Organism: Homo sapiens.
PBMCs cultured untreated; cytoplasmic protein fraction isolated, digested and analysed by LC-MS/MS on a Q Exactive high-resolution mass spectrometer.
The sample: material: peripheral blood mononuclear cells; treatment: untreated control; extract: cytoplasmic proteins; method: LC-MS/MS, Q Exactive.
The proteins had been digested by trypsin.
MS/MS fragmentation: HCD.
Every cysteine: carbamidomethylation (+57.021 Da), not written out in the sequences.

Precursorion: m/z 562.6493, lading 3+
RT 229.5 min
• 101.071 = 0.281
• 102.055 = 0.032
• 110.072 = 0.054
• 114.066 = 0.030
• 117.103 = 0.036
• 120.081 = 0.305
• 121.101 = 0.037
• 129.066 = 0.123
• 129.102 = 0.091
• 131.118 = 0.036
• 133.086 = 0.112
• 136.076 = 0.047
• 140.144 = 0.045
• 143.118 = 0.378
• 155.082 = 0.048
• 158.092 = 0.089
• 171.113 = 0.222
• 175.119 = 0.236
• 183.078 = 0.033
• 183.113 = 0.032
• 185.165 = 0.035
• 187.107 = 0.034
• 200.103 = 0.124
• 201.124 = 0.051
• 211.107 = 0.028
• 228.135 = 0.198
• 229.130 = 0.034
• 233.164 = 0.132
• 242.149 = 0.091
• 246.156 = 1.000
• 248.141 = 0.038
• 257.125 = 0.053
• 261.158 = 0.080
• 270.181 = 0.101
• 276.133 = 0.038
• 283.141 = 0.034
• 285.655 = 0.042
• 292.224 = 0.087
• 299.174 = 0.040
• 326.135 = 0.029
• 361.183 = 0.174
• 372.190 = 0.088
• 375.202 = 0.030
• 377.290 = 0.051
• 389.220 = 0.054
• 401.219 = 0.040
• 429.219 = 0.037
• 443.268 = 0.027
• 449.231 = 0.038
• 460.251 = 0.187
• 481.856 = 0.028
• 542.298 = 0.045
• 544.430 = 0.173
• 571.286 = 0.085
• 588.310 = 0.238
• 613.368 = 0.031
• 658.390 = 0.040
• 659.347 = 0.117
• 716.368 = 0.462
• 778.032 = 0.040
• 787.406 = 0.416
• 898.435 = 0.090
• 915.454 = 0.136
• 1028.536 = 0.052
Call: GLVQFLLQAGAQVDAR
Assignment confidence: almost certain
Not ruled out: none close
Mods: none
Error: +0.0 ppm
Organism: Homo sapiens
Neutral mass: 1684.926 Da
Order not shown by the fragments: G1-L2, Q4-L6, L7-Q8
Annotation: {"101.071": "immonium Q", "120.081": "immonium F", "129.066": "internal AG", "143.118": "a2", "158.092": "y1-17", "171.113": "b2", "175.119": "y1", "200.103": "internal QA", "228.135": "internal VQ", "229.130": "y2-17", "233.164": "internal FL-28", "242.149": "internal LQ", "246.156": "y2", "248.141": "internal QF-28", "257.125": "internal QAG", "261.158": "internal FL", "270.181": "b3", "276.133": "internal QF", "285.655": "y5-18^2", "361.183": "y3", "375.202": "internal VQF", "389.220": "internal QFL", "449.231": "y9-18^2", "460.251": "y4", "571.286": "y5-17", "588.310": "y5", "658.390": "b6", "659.347": "y6", "716.368": "y7", "787.406": "y8", "898.435": "y9-17"}